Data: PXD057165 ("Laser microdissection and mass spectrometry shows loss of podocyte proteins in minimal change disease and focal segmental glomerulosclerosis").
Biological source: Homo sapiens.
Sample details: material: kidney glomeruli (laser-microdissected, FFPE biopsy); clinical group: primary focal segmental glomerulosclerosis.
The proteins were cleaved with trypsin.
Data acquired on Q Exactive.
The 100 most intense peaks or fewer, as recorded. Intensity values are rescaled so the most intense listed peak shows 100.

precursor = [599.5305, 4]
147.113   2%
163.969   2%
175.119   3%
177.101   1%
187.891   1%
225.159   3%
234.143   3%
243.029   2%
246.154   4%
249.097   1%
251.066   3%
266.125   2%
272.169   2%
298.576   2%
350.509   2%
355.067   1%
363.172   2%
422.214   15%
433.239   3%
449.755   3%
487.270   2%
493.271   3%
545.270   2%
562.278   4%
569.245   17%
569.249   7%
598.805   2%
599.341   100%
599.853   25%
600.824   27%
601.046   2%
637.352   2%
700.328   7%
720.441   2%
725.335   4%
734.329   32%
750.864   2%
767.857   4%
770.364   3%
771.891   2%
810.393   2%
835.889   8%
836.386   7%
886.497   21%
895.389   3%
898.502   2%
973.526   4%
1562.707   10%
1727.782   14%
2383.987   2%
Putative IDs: no confident match